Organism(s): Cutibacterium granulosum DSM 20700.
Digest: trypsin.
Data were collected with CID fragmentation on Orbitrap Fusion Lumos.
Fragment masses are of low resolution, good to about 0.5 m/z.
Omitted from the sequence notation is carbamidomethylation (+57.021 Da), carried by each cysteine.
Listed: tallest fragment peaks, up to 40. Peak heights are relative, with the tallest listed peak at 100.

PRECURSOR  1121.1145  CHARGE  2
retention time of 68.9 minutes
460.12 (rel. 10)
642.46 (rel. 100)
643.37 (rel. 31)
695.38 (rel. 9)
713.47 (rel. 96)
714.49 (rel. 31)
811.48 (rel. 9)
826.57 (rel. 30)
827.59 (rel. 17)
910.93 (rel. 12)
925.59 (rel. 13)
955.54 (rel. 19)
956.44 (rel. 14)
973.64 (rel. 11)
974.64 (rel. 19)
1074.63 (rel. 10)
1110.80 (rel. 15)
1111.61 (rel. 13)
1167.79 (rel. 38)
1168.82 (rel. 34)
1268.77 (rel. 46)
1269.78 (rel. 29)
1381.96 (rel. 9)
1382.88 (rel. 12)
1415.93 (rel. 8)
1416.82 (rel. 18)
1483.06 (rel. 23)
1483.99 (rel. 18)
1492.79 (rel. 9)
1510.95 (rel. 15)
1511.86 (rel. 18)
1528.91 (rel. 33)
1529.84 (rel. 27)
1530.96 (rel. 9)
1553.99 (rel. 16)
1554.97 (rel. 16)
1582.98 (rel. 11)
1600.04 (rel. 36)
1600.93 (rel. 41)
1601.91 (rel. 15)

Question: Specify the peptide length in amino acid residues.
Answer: Its length is 22 residues.

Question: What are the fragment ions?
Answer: 642.46 -> y6, 713.47 -> y7 +A, 826.57 -> y8 +I, 925.59 -> y9 +V, 1110.80 -> y11 +GQ, 1167.79 -> y12 +G, 1268.77 -> y13 +T, 1381.96 -> y14 +L, 1483.06 -> y15 +T, 1553.99 -> y16 +A, 973.64 -> b9, 1074.63 -> b10 +T, 1415.93 -> b14, 1528.91 -> b15 +I, 1600.04 -> b16 +A, 1510.95 -> b15-18, 1511.86 -> b15-17, 1582.98 -> b16-17, 955.54 -> b9-18 or y19(2+), 643.37 -> y6+i, 714.49 -> y7+i, 827.59 -> y8+i, 1111.61 -> y11+i, 1168.82 -> y12+i, 1269.78 -> y13+i, 1483.99 -> y15+i, 1529.84 -> b15+i, 1554.97 -> y16+i, 1600.93 -> b16+i

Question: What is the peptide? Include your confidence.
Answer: AM(ox)LQDIATLTGGQVIAPEVGLK
Confidence in the match: very high, 99%

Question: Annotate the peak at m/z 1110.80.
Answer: The signal at m/z 1110.80 is annotated y11: the last 11 residues (GQVIAPEVGLK), charge 1+.

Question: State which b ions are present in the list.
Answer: b9, b10, b14, b15 and b16.